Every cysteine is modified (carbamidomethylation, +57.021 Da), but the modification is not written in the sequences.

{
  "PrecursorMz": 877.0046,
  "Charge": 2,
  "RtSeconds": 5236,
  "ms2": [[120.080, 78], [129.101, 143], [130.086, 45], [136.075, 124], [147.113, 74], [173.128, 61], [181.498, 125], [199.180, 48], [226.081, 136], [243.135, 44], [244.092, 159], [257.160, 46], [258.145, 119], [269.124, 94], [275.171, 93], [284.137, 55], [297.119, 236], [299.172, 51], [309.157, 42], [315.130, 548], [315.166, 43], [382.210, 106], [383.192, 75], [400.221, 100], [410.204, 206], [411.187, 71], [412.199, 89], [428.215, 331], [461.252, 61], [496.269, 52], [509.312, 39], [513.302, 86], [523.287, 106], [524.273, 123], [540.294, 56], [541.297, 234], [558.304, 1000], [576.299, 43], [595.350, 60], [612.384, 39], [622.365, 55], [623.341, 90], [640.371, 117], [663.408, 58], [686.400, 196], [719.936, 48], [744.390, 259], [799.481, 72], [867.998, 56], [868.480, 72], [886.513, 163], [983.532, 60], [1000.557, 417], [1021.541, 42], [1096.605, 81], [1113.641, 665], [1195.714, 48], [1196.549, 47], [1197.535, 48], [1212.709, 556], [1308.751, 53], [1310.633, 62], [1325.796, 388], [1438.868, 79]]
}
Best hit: ENALLVLNSLKPWQK
Assignment confidence: very high
Explained intensity: 82%
Bond coverage: 13 of 14
Order not shown by the fragments: E1-N2
Peak identities:
129.101  y1-H2O
130.086  y1-NH3
147.113  y1
226.081  b2-H2O
244.092  b2
257.160  y2-H2O
258.145  y2-NH3
275.171  y2
284.137  internal PW
297.119  b3-H2O
299.172  internal NAL
315.130  b3
315.166  internal LNS
400.221  a4
410.204  b4-H2O
411.187  b4-NH3
412.199  internal PWQ
428.215  b4
461.252  y3
513.302  a5
523.287  b5-H2O
524.273  b5-NH3
540.294  y4-H2O
541.297  b5
558.304  y4
623.341  b6-NH3
640.371  b6
663.408  y11^2
686.400  y5
719.936  y12^2
799.481  y6
867.998  precursor-H2O^2
868.480  precursor-NH3^2
886.513  y7
983.532  y8-NH3
1000.557  y8
1096.605  y9-NH3
1113.641  y9
1195.714  b11
1212.709  y10
1325.796  y11
1438.868  y12

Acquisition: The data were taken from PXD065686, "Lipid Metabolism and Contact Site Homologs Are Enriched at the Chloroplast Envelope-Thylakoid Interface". The sample material stems from Lathyrus oleraceus. Sample details: material: chloroplast membrane fraction; extract: sucrose gradient membrane fraction, in-gel tryptic digest. The protein sample was treated with trypsin for digestion. Note that the instrument was Orbitrap Eclipse.